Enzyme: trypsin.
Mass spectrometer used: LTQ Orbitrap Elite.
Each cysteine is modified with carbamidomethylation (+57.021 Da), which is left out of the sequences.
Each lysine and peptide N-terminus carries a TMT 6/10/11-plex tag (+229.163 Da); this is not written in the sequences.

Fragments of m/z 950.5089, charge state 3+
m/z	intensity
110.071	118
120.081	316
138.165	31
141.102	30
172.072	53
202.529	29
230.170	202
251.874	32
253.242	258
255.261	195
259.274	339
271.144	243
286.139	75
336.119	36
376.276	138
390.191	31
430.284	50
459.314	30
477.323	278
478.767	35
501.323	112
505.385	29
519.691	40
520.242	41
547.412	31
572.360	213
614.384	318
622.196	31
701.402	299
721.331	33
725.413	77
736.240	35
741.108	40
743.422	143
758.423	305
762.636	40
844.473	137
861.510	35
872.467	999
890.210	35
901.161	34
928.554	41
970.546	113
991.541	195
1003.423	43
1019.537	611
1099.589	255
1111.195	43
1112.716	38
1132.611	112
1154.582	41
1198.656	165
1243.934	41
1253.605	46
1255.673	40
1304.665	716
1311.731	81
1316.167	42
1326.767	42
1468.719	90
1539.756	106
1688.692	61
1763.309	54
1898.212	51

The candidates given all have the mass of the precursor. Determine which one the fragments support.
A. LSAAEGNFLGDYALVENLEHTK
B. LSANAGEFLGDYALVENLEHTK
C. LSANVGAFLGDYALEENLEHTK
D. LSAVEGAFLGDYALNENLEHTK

A, sequence LSAAEGNFLGDYALVENLEHTK.

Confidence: confident
Ions assigned: [(376.276, "y1"), (477.323, "y2"), (614.384, "y3"), (743.422, "y4"), (970.546, "y6"), (1099.589, "y7"), (1198.656, "y8"), (1311.731, "y9"), (430.284, "b2"), (501.323, "b3"), (572.360, "b4"), (701.402, "b5"), (758.423, "b6"), (872.467, "b7"), (1019.537, "b8"), (1132.611, "b9"), (1304.665, "b11"), (459.314, "y2-H2O"), (725.413, "y4-H2O"), (844.473, "a7"), (991.541, "a8"), (172.072, "internal GN"), (286.139, "internal LGD"), (336.119, "internal GDY"), (110.071, "imm H"), (120.081, "imm F"), (230.170, "cleaved tag")]